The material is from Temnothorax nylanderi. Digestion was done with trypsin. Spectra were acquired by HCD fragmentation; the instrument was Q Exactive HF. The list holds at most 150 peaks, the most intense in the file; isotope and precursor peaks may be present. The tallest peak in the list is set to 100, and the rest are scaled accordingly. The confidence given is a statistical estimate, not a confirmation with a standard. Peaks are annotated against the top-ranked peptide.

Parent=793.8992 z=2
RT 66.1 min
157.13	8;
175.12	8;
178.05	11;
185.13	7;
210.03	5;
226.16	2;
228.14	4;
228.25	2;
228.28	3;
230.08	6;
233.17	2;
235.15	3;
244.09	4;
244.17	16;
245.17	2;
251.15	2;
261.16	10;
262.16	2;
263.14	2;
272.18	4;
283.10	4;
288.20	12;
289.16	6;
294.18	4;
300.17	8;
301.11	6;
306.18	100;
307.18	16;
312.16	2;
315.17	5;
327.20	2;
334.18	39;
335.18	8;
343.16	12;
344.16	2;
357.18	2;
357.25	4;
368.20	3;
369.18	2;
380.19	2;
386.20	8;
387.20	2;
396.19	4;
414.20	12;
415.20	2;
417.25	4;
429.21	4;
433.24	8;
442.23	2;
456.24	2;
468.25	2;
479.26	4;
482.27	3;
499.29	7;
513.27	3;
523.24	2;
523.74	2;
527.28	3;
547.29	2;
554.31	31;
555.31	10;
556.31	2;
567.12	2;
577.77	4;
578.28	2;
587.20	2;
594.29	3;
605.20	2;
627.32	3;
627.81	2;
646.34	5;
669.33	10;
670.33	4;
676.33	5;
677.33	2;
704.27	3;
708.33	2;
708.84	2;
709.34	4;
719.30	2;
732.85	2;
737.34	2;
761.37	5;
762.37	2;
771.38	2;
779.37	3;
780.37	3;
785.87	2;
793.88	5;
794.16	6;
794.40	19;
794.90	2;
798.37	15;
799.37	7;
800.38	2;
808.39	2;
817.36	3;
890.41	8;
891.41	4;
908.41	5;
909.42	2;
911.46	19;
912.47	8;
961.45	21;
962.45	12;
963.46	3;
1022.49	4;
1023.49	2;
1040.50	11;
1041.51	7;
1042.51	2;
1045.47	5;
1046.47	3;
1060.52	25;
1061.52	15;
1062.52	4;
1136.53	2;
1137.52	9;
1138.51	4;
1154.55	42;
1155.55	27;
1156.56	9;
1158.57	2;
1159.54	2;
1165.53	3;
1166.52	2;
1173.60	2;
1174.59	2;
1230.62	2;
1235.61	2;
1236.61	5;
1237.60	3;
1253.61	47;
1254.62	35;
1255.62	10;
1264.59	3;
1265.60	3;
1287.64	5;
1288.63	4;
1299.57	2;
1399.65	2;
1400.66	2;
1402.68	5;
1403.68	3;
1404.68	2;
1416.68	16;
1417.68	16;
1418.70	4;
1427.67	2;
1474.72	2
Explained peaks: 175.12 -> y1, 288.20 -> y2, 417.25 -> y3, 554.31 -> y4, 669.33 -> y5, 798.37 -> y6, 911.46 -> y7, 1040.50 -> y8, 1154.55 -> y9, 577.77 -> y9^2, 1253.61 -> y10, 627.32 -> y10^2, 1416.68 -> y11, 708.84 -> y11^2, 334.18 -> b2, 433.24 -> b3, 547.29 -> b4, 676.33 -> b5, 1299.57 -> b10, 1022.49 -> y8-H2O, 1136.53 -> y9-H2O, 1137.52 -> y9-NH3, 1235.61 -> y10-H2O, 1399.65 -> y11-NH3, 306.18 -> a2, 235.15 -> internal YV-CO, 244.09 -> internal NE, 263.14 -> internal YV, 343.16 -> internal VNE, 357.18 -> internal NEL, 380.19 -> internal HEI, 307.18 -> a2 13C, 335.18 -> b2 13C, 344.16 -> internal VNE 13C, 555.31 -> y4 13C, 556.31 -> y4 13C2, 578.28 -> y9^2 13C, 670.33 -> y5 13C, 799.37 -> y6 13C, 800.38 -> y6 13C2, 912.47 -> y7 13C, 1041.51 -> y8 13C, 1042.51 -> y8 13C2, 1155.55 -> y9 13C, 1156.56 -> y9 13C2, 1254.62 -> y10 13C, 1255.62 -> y10 13C2, 1400.66 -> y11-NH3 13C, 1417.68 -> y11 13C
First choice: (cam)-LYVNELEDHEIR (more likely than not, 75%); alternatively another sequence or form (less likely, 25%)
Precursor neutral mass: 1585.784 Da